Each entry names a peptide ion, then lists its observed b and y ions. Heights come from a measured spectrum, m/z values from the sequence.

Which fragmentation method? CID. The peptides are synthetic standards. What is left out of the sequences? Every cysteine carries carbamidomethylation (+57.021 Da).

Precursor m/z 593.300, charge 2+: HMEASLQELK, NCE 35
917.494, 1000 <y8>
1048.534, 490 <y9>
269.107, 394 <b2>
926.404, 362 <b8>
788.451, 324 <y7>
1039.488, 146 <b9>
717.414, 122 <y6>
260.197, 118 <y2>
797.361, 95 <b7>
669.302, 75 <b6>
469.186, 65 <b4>
398.149, 57 <b3>
556.218, 47 <b5>
463.705, 45 <b8^2>
630.382, 35 <y5>
517.298, 34 <y4>
389.239, 31 <y3>
399.184, 17 <b7^2>
524.771, 16 <y9^2>
335.155, 12 <b6^2>
520.247, 5 <b9^2>
278.613, 2 <b5^2>
459.251, 1 <y8^2>

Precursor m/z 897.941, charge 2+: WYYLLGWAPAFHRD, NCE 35
1056.501, 1000 <y9>
742.363, 942 <y6>
813.400, 611 <y7>
1169.585, 334 <y10>
999.480, 293 <y8>
1053.519, 202 <b8>
513.213, 184 <b3>
723.370, 179 <y12^2>
739.381, 145 <b5>
831.422, 125 <b13^2>
982.482, 114 <b7>
1282.669, 109 <y11>
626.297, 102 <b4>
796.403, 100 <b6>
350.150, 76 <b2>
427.205, 69 <y3>
574.273, 65 <y4>
1445.732, 54 <y12>
804.902, 39 <y13^2>
1505.736, 38 <b12>
1368.678, 32 <b11>
585.296, 31 <y10^2>
645.310, 27 <y5>
641.838, 21 <y11^2>
290.146, 19 <y2>
1221.609, 19 <b10>
1150.572, 12 <b9>
528.754, 10 <y9^2>
407.204, 8 <y7^2>
753.372, 8 <b12^2>
500.243, 4 <y8^2>
1608.796, 4 <y13>

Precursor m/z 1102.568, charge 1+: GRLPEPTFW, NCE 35
553.309, 1000 <b5>
898.478, 605 <b8>
550.266, 515 <y4>
776.361, 267 <y6>
889.445, 221 <y7>
352.166, 110 <y2>
751.410, 85 <b7>
327.214, 47 <b3>
1045.547, 34 <y8>
424.267, 26 <b4>
679.309, 22 <y5>
650.362, 16 <b6>
453.213, 9 <y3>

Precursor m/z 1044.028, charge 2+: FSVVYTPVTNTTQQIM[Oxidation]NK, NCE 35
1390.699, 1000 <y12>
1491.747, 367 <y13>
1194.578, 173 <y10>
1654.811, 133 <y14>
1093.531, 99 <y9>
695.853, 78 <y12^2>
877.443, 73 <y15^2>
878.440, 70 <y7>
697.356, 69 <b6>
979.488, 64 <y8>
777.392, 59 <y6>
408.191, 56 <y3>
827.909, 54 <y14^2>
1679.864, 50 <b15>
1293.647, 47 <y11>
649.334, 41 <y5>
1438.721, 40 <b13>
746.377, 36 <y13^2>
893.477, 34 <b8>
596.308, 31 <b5>
994.524, 29 <b9>
433.245, 27 <b4>
926.977, 24 <y16^2>
1310.663, 23 <b12>
1753.879, 23 <y15>
1209.615, 23 <b11>
521.275, 20 <y4>
1826.899, 19 <b16>
1108.567, 18 <b10>
1566.780, 17 <b14>
794.408, 13 <b7>
970.493, 11 <y17^2>
334.176, 8 <b3>
1939.979, 7 <y17>
547.269, 3 <y9^2>

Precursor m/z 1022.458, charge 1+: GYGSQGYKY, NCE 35
841.384, 1000 <b8>
802.373, 860 <y7>
713.289, 594 <b7>
530.261, 427 <y4>
745.352, 273 <y6>
493.204, 239 <b5>
550.226, 134 <b6>
658.320, 111 <y5>
473.239, 99 <y3>
310.176, 93 <y2>
965.436, 71 <y8>
365.146, 40 <b4>

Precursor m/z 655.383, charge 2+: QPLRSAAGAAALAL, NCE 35
589.836, 1000 <b13^2>
554.317, 740 <b12^2>
497.775, 419 <b11^2>
994.543, 165 <b11>
923.506, 129 <b10>
852.469, 122 <b9>
724.410, 109 <b7>
458.297, 102 <y5>
591.354, 91 <y13^2>
462.257, 85 <b10^2>
586.356, 82 <y7>
316.223, 64 <y3>
1107.627, 62 <b12>
387.260, 55 <y4>
203.139, 45 <y2>
495.304, 41 <b4>
781.432, 37 <b8>
529.334, 22 <y6>
728.430, 21 <y9>
971.563, 18 <y11>
815.462, 17 <y10>
486.285, 16 <y11^2>
1084.647, 16 <y12>
339.203, 15 <b3>
1178.664, 11 <b13>
226.119, 9 <b2>
1181.700, 8 <y13>
391.219, 7 <b8^2>
426.738, 6 <b9^2>
657.393, 2 <y8>

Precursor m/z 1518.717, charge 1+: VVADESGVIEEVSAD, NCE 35
1227.610, 1000 <b12>
1385.679, 734 <b14>
1128.542, 713 <b11>
757.373, 248 <b8>
870.457, 237 <b9>
1314.642, 183 <b13>
999.499, 104 <b10>
762.352, 84 <y7>
1320.580, 80 <y13>
658.304, 67 <b7>
1249.543, 31 <y12>
1005.474, 25 <y10>
918.441, 21 <y9>
514.251, 16 <b5>
601.283, 11 <b6>

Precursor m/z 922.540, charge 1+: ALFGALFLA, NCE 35
833.492, 1000 <b8>
720.408, 477 <b7>
573.340, 150 <b6>
738.419, 56 <y7>
851.503, 45 <y8>
460.255, 30 <b5>
463.292, 18 <y4>
591.350, 13 <y6>
389.218, 12 <b4>
332.197, 8 <b3>
534.329, 7 <y5>
350.207, 2 <y3>

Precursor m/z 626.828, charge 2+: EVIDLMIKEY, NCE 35
439.219, 1000 <y3>
683.343, 775 <y5>
552.303, 733 <y4>
1071.575, 583 <b9>
814.438, 538 <b7>
796.427, 436 <y6>
942.533, 364 <b8>
701.354, 256 <b6>
911.454, 218 <y7>
1024.538, 168 <y8>
311.124, 168 <y2>
536.291, 156 <b9^2>
570.313, 153 <b5>
512.773, 140 <y8^2>
182.081, 102 <y1>
457.229, 76 <b4>
229.118, 74 <b2>
342.175, 42 <y5^2>
342.202, 42 <b3>
471.770, 14 <b8^2>
562.307, 6 <y9^2>
398.717, 5 <y6^2>
456.231, 3 <y7^2>

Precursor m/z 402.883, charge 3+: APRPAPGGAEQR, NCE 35
357.680, 1000 <y7^2>
493.288, 693 <b5>
388.214, 448 <b9^2>
432.220, 338 <y3>
617.300, 332 <y6>
324.185, 236 <b7^2>
452.735, 181 <b10^2>
560.279, 175 <y5>
303.178, 161 <y2>
647.362, 132 <b7>
503.257, 111 <y4>
704.384, 69 <b8>
252.132, 67 <y4^2>
568.302, 41 <y11^2>
325.198, 40 <b3>
519.776, 38 <y10^2>
169.097, 27 <b2>
441.725, 24 <y9^2>
714.353, 23 <y7>
422.251, 22 <b4>
216.614, 21 <y3^2>
775.421, 20 <b9>
516.765, 19 <b11^2>
175.119, 16 <y1>
393.199, 5 <y8^2>
280.643, 3 <y5^2>
904.464, 1 <b10>
309.154, 1 <y6^2>
163.103, 1 <b3^2>
785.390, 1 <y8>
152.092, 1 <y2^2>
590.341, 1 <b6>
882.443, 1 <y9>